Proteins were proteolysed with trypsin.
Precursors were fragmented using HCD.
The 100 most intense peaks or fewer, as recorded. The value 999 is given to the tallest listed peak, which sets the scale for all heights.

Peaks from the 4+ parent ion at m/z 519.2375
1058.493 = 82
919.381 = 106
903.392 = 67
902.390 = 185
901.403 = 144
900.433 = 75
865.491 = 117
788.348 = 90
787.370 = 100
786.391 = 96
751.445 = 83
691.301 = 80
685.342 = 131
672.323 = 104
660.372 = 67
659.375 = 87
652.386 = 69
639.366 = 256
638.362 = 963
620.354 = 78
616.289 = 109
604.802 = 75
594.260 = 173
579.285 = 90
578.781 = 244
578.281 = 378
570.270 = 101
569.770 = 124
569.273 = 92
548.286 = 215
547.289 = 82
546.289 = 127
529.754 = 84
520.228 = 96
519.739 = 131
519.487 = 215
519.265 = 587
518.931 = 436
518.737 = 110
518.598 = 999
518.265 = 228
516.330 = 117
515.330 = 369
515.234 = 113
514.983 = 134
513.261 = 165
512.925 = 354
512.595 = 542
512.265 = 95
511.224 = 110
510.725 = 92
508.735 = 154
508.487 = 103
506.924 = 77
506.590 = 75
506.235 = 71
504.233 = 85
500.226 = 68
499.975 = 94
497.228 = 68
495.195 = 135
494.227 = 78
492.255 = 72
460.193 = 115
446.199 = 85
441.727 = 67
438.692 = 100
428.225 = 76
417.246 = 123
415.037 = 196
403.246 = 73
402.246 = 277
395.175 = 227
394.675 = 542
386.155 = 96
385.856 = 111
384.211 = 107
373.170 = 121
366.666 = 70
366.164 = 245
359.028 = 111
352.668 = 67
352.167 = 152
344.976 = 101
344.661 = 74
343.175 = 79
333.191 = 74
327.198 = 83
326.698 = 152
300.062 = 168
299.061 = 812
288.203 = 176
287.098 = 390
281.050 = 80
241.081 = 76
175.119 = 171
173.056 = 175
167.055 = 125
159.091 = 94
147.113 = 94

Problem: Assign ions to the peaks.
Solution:
y1 +K	147.11
y2 +W	333.19
y4 +NT	548.29
y5 +H	685.34
y5++	343.18
y6 +T	786.39
y7 +N	900.43
y9 +SA	1058.49
y9++	529.75
y10++ +P	578.28
y10+++	385.86
y13+++ +HGM	494.23
b4	495.20
b5 +V	594.26
b6++ +H	366.16
b7 +G	788.35
b7++	394.68
b8 +M	919.38
b8++	460.19
y10-H2O++	569.27
y10-NH3++	569.77
precursor-NH3++++	514.98
Imm-W	159.09
b6++ isotope	366.67
b7++ isotope	395.18
precursor-NH3++++ isotope	515.23
y10-NH3++ isotope	570.27
y10++ isotope	578.78
y10++ 2nd isotope	579.29

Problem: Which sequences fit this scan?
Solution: [+43.0058]-GQHEVHGMPSANTHNTWK
Chance of being right: 99%
Next best: none

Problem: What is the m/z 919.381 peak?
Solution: Ion: b8. m/z: 919.381. Corresponds to the first 8 residues (GQHEVHGM), charge 1+.

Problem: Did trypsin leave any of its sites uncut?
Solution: No site was missed.